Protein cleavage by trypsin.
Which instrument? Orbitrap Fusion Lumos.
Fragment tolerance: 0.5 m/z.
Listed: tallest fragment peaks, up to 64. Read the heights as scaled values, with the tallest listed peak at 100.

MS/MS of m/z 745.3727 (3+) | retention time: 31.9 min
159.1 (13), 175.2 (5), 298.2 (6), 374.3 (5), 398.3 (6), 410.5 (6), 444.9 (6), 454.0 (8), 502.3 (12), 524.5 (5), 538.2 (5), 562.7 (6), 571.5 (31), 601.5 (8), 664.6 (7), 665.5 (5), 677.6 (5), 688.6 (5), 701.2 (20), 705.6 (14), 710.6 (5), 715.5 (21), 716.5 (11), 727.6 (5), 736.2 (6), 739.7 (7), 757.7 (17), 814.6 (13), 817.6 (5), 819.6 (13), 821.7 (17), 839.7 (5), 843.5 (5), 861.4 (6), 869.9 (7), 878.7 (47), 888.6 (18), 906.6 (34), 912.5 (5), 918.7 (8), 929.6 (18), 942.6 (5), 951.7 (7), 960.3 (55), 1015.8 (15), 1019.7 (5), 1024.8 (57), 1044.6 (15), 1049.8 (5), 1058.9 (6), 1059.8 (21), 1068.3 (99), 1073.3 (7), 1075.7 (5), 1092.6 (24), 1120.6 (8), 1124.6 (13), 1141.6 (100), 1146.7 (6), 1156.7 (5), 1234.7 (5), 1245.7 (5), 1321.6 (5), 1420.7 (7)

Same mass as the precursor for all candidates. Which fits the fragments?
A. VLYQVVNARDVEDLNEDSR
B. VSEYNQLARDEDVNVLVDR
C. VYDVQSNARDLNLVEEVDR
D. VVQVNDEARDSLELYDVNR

Choice B (VSEYNQLARDEDVNVLVDR). Per candidate, the matched b and y ions number 3 for A, 18 for B, 4 for C and 2 for D.

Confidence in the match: secure
Assigned peaks: y1 = 175.2, b3-H2O = 298.2, y4 = 502.3, y5 = 601.5, y12 2+ = 701.2, y6 = 715.5, y6 M+1 = 716.5, y13 2+ = 757.7, y7 = 814.6, b14 2+ = 817.6, y14 2+ = 821.7, y15 2+ = 878.7, b8-NH3 = 888.6, y8-NH3 = 912.5, y8 = 929.6, y16 2+ = 960.3, y17-H2O 2+ = 1015.8, y17 2+ = 1024.8, b9-NH3 = 1044.6, y18 2+ = 1068.3, y10-NH3 = 1156.7, b12 = 1420.7